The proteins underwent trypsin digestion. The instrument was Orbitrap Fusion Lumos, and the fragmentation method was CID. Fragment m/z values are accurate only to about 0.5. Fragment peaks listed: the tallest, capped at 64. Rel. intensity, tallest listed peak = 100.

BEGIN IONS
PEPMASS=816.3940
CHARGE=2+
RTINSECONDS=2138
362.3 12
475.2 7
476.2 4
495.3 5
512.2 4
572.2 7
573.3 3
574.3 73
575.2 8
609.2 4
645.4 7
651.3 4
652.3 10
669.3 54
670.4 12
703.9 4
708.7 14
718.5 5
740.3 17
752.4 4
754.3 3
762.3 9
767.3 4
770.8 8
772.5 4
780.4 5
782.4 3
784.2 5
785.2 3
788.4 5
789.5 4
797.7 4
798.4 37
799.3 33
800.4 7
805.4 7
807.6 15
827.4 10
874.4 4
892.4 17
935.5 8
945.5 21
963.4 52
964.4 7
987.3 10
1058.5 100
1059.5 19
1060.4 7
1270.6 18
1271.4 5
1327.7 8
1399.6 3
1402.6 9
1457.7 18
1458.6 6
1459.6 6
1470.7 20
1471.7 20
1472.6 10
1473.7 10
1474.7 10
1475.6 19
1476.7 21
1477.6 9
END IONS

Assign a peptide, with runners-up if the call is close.
(tmtpro)-GPDAC(cam)SAPPGGADR
Match confidence: 99%
Close rivals: none close

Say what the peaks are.
362.3 b1
475.2 y5
572.2 y6
573.3 y6 M+1
574.3 b3
575.2 b3 M+1
645.4 b4
651.3 y7-H2O
652.3 y7-NH3
669.3 y7
670.4 y7 M+1
740.3 y8
805.4 b5
807.6 precursor-H2O^2
827.4 y9
874.4 b6-H2O
892.4 b6
935.5 a7
945.5 b7-H2O
963.4 b7
964.4 b7 M+1
987.3 y10
1058.5 y11
1059.5 y11 M+1
1270.6 y13
1271.4 y13 M+1
1457.7 b13
1458.6 b13 M+1

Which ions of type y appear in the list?
y5, y6, y7, y8, y9, y10, y11 and y13.

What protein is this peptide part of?
Alpha-2A adrenergic receptor (Adra2a, P22909), residues 250 to 263 (shared; other genes: 1).

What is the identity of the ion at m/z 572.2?
That's y6 at m/z 572.2, in other words the last 6 residues (PGGADR), charge 1+.

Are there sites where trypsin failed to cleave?
Missed cleavages: none.